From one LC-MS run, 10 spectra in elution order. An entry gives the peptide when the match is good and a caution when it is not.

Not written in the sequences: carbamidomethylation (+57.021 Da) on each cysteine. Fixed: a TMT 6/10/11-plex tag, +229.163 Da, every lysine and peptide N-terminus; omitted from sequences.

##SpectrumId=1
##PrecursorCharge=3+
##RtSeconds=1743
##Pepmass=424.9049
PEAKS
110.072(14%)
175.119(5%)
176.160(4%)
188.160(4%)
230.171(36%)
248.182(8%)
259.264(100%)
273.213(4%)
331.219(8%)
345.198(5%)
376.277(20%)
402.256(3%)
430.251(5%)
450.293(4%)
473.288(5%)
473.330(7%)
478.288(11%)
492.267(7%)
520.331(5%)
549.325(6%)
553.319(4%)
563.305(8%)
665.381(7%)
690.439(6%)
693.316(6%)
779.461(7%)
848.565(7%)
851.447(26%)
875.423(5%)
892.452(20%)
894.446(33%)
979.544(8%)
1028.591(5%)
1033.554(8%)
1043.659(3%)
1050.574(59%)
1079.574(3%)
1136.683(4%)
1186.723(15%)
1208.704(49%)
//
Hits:
#1 DFAVHQAVR as its M+1 isotope [outside chance, 25%]
Ion assignments:
  110.072 immonium H
  175.119 y1
  230.171 intact tag
  345.198 b1
  473.288 y4
  492.267 b2
  563.305 b3

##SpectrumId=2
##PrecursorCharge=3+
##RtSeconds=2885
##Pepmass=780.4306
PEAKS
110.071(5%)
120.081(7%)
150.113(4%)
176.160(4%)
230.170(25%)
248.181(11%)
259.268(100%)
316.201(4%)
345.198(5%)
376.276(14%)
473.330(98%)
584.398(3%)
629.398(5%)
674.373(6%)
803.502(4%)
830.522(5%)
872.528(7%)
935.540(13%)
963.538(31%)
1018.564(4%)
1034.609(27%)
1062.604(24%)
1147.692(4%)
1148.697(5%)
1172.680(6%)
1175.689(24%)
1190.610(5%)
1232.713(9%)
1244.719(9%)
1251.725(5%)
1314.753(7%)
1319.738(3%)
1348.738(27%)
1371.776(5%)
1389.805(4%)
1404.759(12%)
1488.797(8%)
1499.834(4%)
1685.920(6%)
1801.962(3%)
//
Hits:
#1 DKTCVIGN[+0.9840]GM[+15.9949]VVDPK as its M+2 isotope [probable, 90%]
Mods: deamidation on N8 and oxidation on M10
Intensity explained: 55%
Source protein: Adenylosuccinate synthetase (purA, P29726)
Ion assignments:
  230.170 intact tag
  345.198 b1
  376.276 y1
  473.330 y2
  674.373 b8++
  803.502 b3
  935.540 a4
  963.538 b4
  1034.609 a5
  1062.604 b5
  1147.692 a6
  1148.697 a6 isotope
  1175.689 b6
  1232.713 b7
  1404.759 b9

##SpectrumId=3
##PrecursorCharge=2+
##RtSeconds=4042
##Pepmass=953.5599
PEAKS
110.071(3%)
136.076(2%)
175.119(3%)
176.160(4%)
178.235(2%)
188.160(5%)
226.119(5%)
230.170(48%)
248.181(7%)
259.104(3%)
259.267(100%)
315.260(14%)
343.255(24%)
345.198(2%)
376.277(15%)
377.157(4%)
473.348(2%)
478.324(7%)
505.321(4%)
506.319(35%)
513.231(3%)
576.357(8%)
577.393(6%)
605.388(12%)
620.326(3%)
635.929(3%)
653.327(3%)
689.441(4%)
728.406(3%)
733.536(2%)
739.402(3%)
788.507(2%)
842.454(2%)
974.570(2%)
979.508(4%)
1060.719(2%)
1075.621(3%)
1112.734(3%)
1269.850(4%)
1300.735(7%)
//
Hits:
#1 IYVPQTGEVIAEK as its M+1 isotope [secure, 99%]
Mods: only the fixed ones
Intensity explained: 53%
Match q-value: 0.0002
Source protein: Penicillin-binding protein 3 (pbpC, P42971)
Ion assignments:
  136.076 immonium Y
  230.170 intact tag
  315.260 a1
  343.255 b1
  376.277 y1
  478.324 a2
  505.321 y2
  506.319 b2
  513.231 PQTGE internal
  576.357 y3
  577.393 a3
  605.388 b3
  689.441 y4
  788.507 y5
  974.570 y7
  1075.621 y8
  1300.735 y10

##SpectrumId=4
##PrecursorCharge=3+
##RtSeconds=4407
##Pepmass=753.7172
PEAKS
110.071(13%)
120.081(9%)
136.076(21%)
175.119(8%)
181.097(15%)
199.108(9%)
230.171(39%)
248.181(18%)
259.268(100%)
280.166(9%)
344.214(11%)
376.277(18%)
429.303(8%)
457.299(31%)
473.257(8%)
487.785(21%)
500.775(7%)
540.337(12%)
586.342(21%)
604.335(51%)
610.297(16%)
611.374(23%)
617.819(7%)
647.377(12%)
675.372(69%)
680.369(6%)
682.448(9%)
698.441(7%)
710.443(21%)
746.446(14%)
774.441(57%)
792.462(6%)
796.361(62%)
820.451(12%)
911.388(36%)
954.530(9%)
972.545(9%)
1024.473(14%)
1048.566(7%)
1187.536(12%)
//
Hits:
#1 NIM[+15.9949]AVPTVYLN[+0.9840]GESFGSGR as its M+1 isotope [probable, 90%]
Mods: oxidation on M3 and deamidation on N11
Intensity explained: 68%
Source protein: NADH dehydrogenase (ahpF, P42974)
Ion assignments:
  120.081 immonium F
  136.076 immonium Y
  175.119 y1
  181.097 PT-H2O internal
  199.108 PT internal
  230.171 intact tag
  344.214 b1
  429.303 a2
  457.299 b2
  540.337 b3-CH4SO
  604.335 b3
  610.297 y6
  611.374 b4-CH4SO
  647.377 a4
  675.372 b4
  710.443 b5-CH4SO
  746.446 a5
  774.441 b5
  796.361 y8
  911.388 y9
  954.530 b7-H2O
  972.545 b7
  1024.473 y10
  1187.536 y11

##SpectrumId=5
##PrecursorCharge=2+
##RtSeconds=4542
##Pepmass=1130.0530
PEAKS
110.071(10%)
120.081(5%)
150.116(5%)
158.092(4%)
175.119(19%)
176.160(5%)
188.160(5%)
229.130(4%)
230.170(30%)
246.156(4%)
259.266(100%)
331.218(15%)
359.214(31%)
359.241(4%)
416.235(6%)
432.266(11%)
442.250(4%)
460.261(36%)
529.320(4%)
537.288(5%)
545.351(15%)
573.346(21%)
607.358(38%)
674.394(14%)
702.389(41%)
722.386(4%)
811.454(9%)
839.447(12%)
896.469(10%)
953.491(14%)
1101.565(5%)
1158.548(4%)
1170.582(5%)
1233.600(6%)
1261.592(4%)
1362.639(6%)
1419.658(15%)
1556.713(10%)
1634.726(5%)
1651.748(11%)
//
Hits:
#1 ETLEHGGFCFQ[+0.9840]DFTLAR as its M+1 isotope [probable, 85%]
#2 ETLEHGGFCFQDFTLAR as its M+2 isotope [outside chance, 5%]
The extra dalton could be deamidation or an isotope peak.
Mods: deamidation on Q11
Intensity explained: 65%
Source protein: Spore coat protein S (cotS, P46914)
Ion assignments (first sequence):
  110.071 immonium H
  120.081 immonium F
  158.092 y1-NH3
  175.119 y1
  229.130 y2-NH3
  230.170 intact tag
  246.156 y2
  331.218 a1
  359.214 b1
  359.241 y3
  432.266 a2
  442.250 b2-H2O
  460.261 b2
  545.351 a3
  573.346 b3
  607.358 y5
  674.394 a4
  702.389 b4
  722.386 y6
  811.454 a5
  839.447 b5
  896.469 b6
  953.491 b7
  1556.713 y13

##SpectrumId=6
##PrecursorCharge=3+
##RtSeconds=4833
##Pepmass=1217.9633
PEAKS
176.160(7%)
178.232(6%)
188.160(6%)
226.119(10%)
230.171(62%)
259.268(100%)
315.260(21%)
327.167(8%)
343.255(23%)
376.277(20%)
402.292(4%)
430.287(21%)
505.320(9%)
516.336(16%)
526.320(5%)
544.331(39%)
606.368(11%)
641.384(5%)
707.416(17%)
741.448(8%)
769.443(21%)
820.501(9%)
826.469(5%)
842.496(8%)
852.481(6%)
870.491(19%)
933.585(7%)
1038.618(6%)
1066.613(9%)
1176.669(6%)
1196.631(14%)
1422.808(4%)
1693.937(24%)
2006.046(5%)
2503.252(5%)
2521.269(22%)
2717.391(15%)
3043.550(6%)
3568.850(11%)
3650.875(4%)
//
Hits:
#1 ISNPQTPVPTTSEM[+15.9949]NDRDFVNELLTTEK as its M+1 isotope [probable, 95%]
Mods: oxidation on M14
Intensity explained: 75%
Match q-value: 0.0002
Source protein: Uncharacterized protein YusN (yusN, O32180)
Ion assignments:
  226.119 PQ internal
  230.171 intact tag
  315.260 a1
  327.167 PQT internal
  343.255 b1
  376.277 y1
  402.292 a2
  430.287 b2
  505.320 y2
  516.336 a3
  526.320 b3-H2O
  544.331 b3
  606.368 y3
  641.384 b4
  707.416 y4
  741.448 a5
  769.443 b5
  820.501 y5
  842.496 a6
  852.481 b6-H2O
  870.491 b6
  933.585 y6
  1038.618 a8
  1066.613 b8
  1176.669 y8
  1422.808 y10
  1693.937 y12
  2006.046 y15-CH4SO
  2521.269 y20-CH4SO
  2717.391 y22-CH4SO
  3043.550 y25-CH4SO
  3650.875 prec

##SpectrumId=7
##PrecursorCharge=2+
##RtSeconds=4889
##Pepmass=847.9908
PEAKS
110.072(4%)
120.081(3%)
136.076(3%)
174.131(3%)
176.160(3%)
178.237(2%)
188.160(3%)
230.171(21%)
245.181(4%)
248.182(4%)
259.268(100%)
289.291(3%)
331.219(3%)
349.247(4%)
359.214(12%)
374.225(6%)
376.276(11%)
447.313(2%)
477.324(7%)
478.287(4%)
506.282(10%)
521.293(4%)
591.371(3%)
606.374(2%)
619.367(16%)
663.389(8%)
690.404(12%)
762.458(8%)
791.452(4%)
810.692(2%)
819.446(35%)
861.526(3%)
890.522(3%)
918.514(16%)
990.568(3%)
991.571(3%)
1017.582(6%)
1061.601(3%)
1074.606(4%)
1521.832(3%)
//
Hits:
#1 EFISAITYYK as its M+2 isotope [probable, 95%]
Mods: only the fixed ones
Intensity explained: 28%
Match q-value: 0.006
Source protein: Regulatory protein RapC (rapC, P94415)
Ion assignments:
  120.081 immonium F
  136.076 immonium Y
  230.171 intact tag
  331.219 a1
  359.214 b1
  376.276 y1
  478.287 a2
  506.282 b2
  591.371 a3
  619.367 b3
  890.522 b6
  991.571 b7
  1074.606 y7

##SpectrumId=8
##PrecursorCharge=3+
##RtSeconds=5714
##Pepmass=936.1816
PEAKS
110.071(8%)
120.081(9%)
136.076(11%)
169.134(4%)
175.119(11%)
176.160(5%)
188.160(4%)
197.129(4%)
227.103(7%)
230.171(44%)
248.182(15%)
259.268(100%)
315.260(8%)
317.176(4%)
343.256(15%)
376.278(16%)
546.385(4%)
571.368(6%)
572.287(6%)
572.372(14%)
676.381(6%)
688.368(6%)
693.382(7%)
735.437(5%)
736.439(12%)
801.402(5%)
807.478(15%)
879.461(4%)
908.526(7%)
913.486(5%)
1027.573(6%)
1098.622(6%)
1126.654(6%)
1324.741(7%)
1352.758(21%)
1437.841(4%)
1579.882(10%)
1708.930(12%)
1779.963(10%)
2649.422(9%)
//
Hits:
#1 LPERSELAPEINEALIVEFYSR as its M+2 isotope [uncertain, 45%]
#2 LPERSELAPEIN[+0.9840]EALIVEFYSR as its M+1 isotope [outside chance, 10%]
The extra dalton could be deamidation or an isotope peak.
Ion assignments (first sequence):
  120.081 immonium F
  136.076 immonium Y
  175.119 y1
  230.171 intact tag
  315.260 a1
  343.256 b1
  572.287 y4
  676.381 b10++
  913.486 y7

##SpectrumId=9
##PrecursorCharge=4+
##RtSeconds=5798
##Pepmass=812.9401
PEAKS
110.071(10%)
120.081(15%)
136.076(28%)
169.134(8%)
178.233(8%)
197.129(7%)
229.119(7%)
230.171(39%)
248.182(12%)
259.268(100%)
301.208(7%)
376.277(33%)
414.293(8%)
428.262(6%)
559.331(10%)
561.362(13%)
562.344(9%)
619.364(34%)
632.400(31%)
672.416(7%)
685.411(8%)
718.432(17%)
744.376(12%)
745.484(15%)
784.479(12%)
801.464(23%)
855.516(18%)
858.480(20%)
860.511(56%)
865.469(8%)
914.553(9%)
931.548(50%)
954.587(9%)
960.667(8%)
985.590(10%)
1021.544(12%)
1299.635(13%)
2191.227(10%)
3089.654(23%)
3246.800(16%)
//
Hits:
#1 ALFALDAPVSGGDIGAQN[+0.9840]GTLAIM[+15.9949]VGGEK as its M+1 isotope [favoured, 70%]
#2 ALFALDAPVSGGDIGAQNGTLAIM[+15.9949]VGGEK as its M+2 isotope [outside chance, 15%]
The extra dalton could be deamidation or an isotope peak.
Source protein: Uncharacterized oxidoreductase YkwC (ykwC, O34948)
Ion assignments (first sequence):
  120.081 immonium F
  230.171 intact tag
  301.208 b1
  376.277 y1
  414.293 b2
  561.362 b3
  562.344 y3
  619.364 y4
  632.400 b4
  718.432 y5
  745.484 b5
  801.464 y6-CH4SO
  860.511 b6
  865.469 y6
  914.553 y7-CH4SO
  931.548 b7
  985.590 y8-CH4SO

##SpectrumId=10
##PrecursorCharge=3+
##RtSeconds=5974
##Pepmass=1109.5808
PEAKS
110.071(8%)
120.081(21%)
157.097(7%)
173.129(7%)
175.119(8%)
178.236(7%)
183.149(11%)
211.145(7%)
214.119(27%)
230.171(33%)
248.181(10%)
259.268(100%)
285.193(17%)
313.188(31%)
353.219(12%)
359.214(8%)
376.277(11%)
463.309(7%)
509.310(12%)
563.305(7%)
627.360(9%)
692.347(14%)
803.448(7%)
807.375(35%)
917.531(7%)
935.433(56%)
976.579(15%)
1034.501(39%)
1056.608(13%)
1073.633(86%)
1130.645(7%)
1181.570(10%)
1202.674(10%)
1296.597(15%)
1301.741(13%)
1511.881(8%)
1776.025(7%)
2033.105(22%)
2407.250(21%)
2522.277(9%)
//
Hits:
#1 EFGEDQVFDFSLGNPIVEPPEAFKR as its M+1 isotope [secure, 98%]
Mods: only the fixed ones
Intensity explained: 54%
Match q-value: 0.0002
Source protein: Putative aspartate aminotransferase YhdR (yhdR, O07587)
Ion assignments:
  120.081 immonium F
  175.119 y1
  183.149 PI-CO internal
  211.145 PI internal
  230.171 intact tag
  359.214 b1
  563.305 b3
  692.347 b4
  807.375 b5
  935.433 b6
  976.579 y6
  1034.501 b7
  1056.608 y7-NH3
  1073.633 y7
  1181.570 b8
  1202.674 y8
  1296.597 b9
  1301.741 y9
  1511.881 y11

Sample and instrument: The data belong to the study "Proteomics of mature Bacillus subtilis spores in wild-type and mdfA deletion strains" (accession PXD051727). Sample species: Bacillus subtilis PY79. Experimental condition: strain: PY79; material: mature spores; extract: high pH reversed-phase peptide fraction; fraction: 4. Cleavage enzyme: trypsin. Mass spectrometer used: Orbitrap Fusion.